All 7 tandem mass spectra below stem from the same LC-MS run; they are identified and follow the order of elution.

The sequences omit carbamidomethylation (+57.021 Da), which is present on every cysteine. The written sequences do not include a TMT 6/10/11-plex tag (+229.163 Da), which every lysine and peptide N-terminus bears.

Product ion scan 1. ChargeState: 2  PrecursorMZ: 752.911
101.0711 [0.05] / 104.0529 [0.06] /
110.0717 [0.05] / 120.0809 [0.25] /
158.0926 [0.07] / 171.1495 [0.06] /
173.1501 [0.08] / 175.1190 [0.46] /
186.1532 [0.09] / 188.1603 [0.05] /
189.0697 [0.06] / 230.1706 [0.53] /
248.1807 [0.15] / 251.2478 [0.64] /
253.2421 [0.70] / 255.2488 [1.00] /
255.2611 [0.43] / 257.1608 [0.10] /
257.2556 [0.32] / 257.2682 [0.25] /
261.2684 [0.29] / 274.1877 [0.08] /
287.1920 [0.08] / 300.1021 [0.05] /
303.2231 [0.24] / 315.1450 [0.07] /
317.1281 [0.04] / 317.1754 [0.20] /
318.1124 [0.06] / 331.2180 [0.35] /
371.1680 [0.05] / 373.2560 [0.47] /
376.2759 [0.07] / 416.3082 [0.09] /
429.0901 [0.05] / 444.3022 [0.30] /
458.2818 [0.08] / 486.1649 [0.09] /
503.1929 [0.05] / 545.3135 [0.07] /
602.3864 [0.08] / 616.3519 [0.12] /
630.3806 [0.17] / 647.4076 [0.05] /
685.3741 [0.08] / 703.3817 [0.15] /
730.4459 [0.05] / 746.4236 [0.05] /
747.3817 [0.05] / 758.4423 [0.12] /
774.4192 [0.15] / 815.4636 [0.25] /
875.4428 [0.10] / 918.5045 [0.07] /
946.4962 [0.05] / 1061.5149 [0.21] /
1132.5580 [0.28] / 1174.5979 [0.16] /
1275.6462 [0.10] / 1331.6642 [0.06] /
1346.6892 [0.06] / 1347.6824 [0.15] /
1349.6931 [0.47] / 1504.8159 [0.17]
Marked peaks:
  175.1190 y1 +R
  274.1877 y2 +V
  373.2560 y3 +V
  747.3817 y7
  875.4428 y8 +Q
  1061.5149 y9 +W
  1174.5979 y10 +L
  331.2180 b1 +T
  444.3022 b2 +L
  630.3806 b3 +W
  758.4423 b4 +Q
  815.4636 b5 +G
  946.4962 b6 +M
  1132.5580 b8 +AD
  158.0926 y1-NH3
  257.1608 y2-NH3
  303.2231 a1
  416.3082 a2
  602.3864 a3
  730.4459 a4
  918.5045 a6
  1504.8159 prec
  317.1281 int QGM
  318.1124 int MAD
  101.0711 Q immonium
  104.0529 M immonium
  230.1706 tag ion
Putative peptide: TLWQGMADVVR - 99%
Modified residues: only the fixed ones | Monoisotopic mass: 1503.8071 Da | Bonds covered: 9 of 10 | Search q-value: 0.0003 | Observed mass: 1503.807 Da

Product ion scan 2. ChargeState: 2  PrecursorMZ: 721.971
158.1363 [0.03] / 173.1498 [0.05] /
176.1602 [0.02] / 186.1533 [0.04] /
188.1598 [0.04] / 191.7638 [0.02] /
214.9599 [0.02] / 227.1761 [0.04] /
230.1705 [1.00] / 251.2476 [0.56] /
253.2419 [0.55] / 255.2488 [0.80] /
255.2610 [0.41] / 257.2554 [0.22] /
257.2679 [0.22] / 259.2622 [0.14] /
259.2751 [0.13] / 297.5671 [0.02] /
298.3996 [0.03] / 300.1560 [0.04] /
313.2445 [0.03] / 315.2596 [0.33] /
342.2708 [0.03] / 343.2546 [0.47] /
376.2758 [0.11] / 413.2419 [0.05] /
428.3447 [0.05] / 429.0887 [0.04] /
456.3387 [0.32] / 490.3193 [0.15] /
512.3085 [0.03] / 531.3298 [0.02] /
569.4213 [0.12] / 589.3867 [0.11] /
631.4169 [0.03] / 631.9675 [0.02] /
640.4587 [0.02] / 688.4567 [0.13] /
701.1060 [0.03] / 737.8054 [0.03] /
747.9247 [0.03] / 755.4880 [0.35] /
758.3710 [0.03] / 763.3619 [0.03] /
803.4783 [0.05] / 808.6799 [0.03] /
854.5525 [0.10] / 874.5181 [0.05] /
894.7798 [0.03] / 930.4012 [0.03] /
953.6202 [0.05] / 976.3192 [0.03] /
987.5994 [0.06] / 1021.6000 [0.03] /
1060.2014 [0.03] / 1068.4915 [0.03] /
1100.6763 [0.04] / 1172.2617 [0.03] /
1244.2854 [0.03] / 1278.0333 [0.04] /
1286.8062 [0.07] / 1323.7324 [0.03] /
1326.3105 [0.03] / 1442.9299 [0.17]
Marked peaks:
  376.2758 y1 +K
  490.3193 y2 +N
  589.3867 y3 +V
  688.4567 y4 +V
  803.4783 y5 +D
  874.5181 y6 +A
  987.5994 y7 +L
  1100.6763 y8 +L
  343.2546 b1 +I
  456.3387 b2 +L
  569.4213 b3 +L
  640.4587 b4 +A
  755.4880 b5 +D
  854.5525 b6 +V
  953.6202 b7 +V
  315.2596 a1
  428.3447 a2
  1442.9299 prec
  300.1560 int LAD
  413.2419 int LLAD
  230.1705 tag ion
Putative peptide: ILLADVVNK - 99%
Modified residues: only the fixed ones | Monoisotopic mass: 1441.9274 Da | Bonds covered: 8 of 8 | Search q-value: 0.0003 | Observed mass: 1441.927 Da

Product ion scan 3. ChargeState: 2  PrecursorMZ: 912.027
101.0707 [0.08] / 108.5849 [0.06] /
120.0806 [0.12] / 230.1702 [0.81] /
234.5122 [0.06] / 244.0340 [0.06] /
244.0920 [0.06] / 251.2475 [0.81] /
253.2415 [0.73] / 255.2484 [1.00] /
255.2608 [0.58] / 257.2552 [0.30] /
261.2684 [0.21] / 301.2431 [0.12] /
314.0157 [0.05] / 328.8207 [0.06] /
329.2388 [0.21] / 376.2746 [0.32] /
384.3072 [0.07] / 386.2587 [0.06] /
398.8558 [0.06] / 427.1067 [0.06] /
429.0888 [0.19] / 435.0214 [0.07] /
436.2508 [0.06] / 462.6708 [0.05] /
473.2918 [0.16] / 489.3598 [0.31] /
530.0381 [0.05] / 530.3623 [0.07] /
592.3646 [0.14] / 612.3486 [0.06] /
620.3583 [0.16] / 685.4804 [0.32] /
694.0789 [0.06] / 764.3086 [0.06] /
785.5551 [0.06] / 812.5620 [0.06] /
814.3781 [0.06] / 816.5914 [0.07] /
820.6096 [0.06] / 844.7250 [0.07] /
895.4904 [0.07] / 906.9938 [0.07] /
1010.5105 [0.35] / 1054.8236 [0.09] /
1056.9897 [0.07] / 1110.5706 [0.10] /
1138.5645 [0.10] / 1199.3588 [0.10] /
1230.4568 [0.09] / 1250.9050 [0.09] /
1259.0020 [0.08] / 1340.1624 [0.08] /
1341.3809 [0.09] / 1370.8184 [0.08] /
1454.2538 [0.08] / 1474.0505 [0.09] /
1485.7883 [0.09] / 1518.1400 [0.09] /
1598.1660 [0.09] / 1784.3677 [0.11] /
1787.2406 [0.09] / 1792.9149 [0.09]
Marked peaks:
  376.2746 y1 +K
  489.3598 y2 +L
  685.4804 y4 +PV
  329.2388 b1 +V
  386.2587 b2 +G
  473.2918 b3 +S
  620.3583 b4 +F
  895.4904 b6 +FQ
  1010.5105 b7 +D
  1138.5645 b8 +Q
  301.2431 a1
  592.3646 a4
  1110.5706 a8
  101.0707 Q immonium
  120.0806 F immonium
  230.1702 tag ion
Putative peptide: VGSFFQDQPVLK - 99%
Modified residues: only the fixed ones | Monoisotopic mass: 1822.0395 Da | Bonds covered: 9 of 11 | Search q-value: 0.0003 | Observed mass: 1822.039 Da

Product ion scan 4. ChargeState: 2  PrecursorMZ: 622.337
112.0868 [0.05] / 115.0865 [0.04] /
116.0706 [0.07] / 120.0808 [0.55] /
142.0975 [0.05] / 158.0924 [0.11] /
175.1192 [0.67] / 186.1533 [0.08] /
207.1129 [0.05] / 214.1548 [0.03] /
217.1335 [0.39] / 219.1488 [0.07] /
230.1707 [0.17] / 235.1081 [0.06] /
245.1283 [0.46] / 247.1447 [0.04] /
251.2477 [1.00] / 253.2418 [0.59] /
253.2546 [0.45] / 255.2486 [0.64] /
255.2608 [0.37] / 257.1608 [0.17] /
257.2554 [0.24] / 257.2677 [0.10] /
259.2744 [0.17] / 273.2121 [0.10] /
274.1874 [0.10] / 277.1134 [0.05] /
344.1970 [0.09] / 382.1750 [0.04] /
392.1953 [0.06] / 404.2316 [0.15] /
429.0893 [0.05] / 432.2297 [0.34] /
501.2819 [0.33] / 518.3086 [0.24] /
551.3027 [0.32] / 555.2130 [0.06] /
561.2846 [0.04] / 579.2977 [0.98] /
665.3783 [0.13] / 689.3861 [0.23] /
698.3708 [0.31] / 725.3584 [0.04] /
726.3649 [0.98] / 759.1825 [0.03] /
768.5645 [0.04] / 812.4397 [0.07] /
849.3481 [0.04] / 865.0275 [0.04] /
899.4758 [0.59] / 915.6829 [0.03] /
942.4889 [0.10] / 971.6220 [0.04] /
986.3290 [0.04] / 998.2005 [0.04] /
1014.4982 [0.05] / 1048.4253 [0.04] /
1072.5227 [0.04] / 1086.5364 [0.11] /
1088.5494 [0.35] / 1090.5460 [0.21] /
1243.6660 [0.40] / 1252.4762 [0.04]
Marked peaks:
  175.1192 y1 +R
  274.1874 y2 +V
  518.3086 y4 +PF
  665.3783 y5 +F
  812.4397 y6 +F
  899.4758 y7 +S
  432.2297 b2 +DS
  579.2977 b3 +F
  726.3649 b4 +F
  158.0924 y1-NH3
  257.1608 y2-NH3
  501.2819 y4-NH3
  561.2846 b3-H2O
  404.2316 a2
  551.3027 a3
  698.3708 a4
  1243.6660 prec
  207.1129 int SF-CO
  217.1335 int FP-CO
  219.1488 int FV-CO
  235.1081 int SF
  245.1283 int FP
  247.1447 int FV
  344.1970 int PFV
  382.1750 int SFF
  392.1953 int FFP
  112.0868 R-NH3 immonium
  120.0808 F immonium
  230.1707 tag ion
Putative peptide: DSFFPFVR - 99%
Modified residues: only the fixed ones | Monoisotopic mass: 1242.6600 Da | Bonds covered: 6 of 7 | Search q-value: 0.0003 | Observed mass: 1242.659 Da

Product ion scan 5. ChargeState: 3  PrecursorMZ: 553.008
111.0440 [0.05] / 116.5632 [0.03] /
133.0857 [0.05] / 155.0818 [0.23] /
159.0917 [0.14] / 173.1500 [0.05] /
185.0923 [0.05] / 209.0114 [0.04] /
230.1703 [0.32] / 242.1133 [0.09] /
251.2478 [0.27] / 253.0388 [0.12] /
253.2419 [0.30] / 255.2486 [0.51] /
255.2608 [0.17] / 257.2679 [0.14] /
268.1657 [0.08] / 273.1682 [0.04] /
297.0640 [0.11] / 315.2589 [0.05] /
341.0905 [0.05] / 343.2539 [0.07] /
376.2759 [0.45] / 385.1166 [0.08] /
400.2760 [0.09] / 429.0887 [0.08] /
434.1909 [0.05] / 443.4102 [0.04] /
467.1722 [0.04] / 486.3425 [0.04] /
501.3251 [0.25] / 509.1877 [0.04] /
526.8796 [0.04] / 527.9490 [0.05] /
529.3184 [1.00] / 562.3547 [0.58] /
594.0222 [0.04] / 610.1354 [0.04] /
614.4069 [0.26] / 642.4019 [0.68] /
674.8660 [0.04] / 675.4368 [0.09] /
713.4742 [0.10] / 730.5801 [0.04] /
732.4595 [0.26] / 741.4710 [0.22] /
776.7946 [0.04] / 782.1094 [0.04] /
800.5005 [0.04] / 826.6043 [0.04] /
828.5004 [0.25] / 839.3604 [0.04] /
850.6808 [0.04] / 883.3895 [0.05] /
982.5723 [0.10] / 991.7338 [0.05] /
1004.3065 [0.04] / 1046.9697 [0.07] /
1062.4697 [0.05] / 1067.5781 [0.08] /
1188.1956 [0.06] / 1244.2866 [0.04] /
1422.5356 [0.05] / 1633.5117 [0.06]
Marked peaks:
  376.2759 y1 +K
  562.3547 y2 +W
  675.4368 y3 +L
  732.4595 y4 +G
  343.2539 b1 +L
  400.2760 b2 +G
  529.3184 b3 +E
  642.4019 b4 +I
  741.4710 b5 +V
  828.5004 b6 +S
  982.5723 b8 +PG
  273.1682 y2-NH3^2
  315.2589 a1
  501.3251 a3
  614.4069 a4
  713.4742 a5
  155.0818 int PG
  185.0923 int SP
  242.1133 int SPG
  268.1657 int PGL
  159.0917 W immonium
  230.1703 tag ion
Putative peptide: LGEIVSPGLWK - 99%
Modified residues: only the fixed ones | Monoisotopic mass: 1656.0016 Da | Bonds covered: 10 of 10 | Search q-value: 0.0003 | Observed mass: 1656.002 Da

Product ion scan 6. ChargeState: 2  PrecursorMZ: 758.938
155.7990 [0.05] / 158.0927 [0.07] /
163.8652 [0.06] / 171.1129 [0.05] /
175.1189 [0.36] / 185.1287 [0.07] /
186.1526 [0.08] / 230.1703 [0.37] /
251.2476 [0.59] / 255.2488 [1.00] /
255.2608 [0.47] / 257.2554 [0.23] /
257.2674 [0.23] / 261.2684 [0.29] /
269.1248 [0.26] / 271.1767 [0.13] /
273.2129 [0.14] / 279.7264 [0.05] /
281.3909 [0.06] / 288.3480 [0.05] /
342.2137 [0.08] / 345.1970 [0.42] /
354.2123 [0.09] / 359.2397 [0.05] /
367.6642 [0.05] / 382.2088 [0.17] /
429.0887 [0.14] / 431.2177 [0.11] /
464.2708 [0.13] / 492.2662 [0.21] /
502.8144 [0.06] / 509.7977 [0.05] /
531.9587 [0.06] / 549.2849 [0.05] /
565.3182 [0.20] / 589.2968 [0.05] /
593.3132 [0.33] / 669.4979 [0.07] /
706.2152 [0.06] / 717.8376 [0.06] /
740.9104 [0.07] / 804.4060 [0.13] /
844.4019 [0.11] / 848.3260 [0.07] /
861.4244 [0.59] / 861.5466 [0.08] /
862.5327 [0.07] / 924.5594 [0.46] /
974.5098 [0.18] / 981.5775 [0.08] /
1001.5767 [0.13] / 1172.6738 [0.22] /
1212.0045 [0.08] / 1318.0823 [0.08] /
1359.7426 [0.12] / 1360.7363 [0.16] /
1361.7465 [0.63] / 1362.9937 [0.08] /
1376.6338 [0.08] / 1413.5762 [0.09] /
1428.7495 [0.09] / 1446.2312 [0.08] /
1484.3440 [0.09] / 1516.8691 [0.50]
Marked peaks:
  175.1189 y1 +R
  359.2397 y3 +AI
  924.5594 y9
  1172.6738 y11 +FT
  345.1970 b1 +D
  492.2662 b2 +F
  593.3132 b3 +T
  804.4060 b5 +PN
  861.4244 b6 +G
  974.5098 b7 +L
  158.0927 y1-NH3
  271.1767 y2-NH3
  342.2137 y3-NH3
  844.4019 b6-NH3
  464.2708 a2
  565.3182 a3
  1516.8691 prec
  269.1248 int PNG
  382.2088 int PNGL
  230.1703 tag ion
Putative peptide: DFTPNGLLAAIR - 99%
Modified residues: only the fixed ones | Monoisotopic mass: 1515.8612 Da | Bonds covered: 8 of 11 | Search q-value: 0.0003 | Observed mass: 1515.861 Da

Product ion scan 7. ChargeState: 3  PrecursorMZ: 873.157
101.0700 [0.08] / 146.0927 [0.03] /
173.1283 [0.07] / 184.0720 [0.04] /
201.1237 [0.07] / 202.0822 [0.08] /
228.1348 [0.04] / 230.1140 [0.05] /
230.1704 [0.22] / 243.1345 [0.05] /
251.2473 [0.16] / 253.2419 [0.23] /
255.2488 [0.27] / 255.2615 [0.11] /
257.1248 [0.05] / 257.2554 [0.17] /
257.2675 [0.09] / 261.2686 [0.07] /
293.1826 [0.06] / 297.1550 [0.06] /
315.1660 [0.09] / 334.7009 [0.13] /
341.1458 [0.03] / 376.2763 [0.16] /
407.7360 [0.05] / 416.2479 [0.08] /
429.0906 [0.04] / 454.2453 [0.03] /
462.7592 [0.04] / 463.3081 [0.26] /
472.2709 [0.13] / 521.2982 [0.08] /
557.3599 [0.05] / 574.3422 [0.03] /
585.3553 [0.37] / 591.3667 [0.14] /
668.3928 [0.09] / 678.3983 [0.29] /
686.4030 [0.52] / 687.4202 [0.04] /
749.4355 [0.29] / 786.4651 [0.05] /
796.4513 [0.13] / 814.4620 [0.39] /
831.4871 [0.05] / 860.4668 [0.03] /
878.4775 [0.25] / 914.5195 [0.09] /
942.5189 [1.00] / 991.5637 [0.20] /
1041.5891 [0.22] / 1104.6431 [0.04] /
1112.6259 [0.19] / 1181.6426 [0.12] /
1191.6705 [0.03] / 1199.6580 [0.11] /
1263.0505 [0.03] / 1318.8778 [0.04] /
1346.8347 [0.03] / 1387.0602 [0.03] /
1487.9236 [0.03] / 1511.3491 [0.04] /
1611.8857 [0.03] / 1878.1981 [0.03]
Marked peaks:
  376.2763 y1 +K
  463.3081 y2 +S
  591.3667 y3 +Q
  678.3983 y4 +S
  749.4355 y5 +A
  878.4775 y6 +E
  991.5637 y7 +L
  1104.6431 y8 +L
  1191.6705 y9 +S
  472.2709 b2 +NQ
  585.3553 b3 +L
  686.4030 b4 +T
  814.4620 b5 +Q
  942.5189 b6 +Q
  1041.5891 b7 +V
  1112.6259 b8 +A
  1199.6580 b9 +S
  574.3422 y3-NH3
  860.4668 y6-H2O
  668.3928 b4-H2O
  796.4513 b5-H2O
  1181.6426 b9-H2O
  557.3599 a3
  786.4651 a5
  914.5195 a6
  173.1283 int SI-CO
  184.0720 int NS-H2O
  201.1237 int SI
  202.0822 int NS
  228.1348 int QV
  230.1140 int TQ
  243.1345 int LE
  257.1248 int QQ
  297.1550 int SIN-H2O
  315.1660 int SIN
  101.0700 Q immonium
  230.1704 tag ion
Putative peptide: NQLTQQVASINSLLEASQSK - 99%
Modified residues: only the fixed ones | Monoisotopic mass: 2616.4488 Da | Bonds covered: 17 of 19 | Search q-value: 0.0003 | Observed mass: 2616.449 Da

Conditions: Sampled organism(s): Cyprinodon variegatus. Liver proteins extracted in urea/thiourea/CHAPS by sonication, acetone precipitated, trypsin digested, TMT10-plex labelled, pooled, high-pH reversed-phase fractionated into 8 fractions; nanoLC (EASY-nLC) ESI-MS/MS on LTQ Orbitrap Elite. The proteins were cleaved with trypsin. Note that the instrument was LTQ Orbitrap Elite.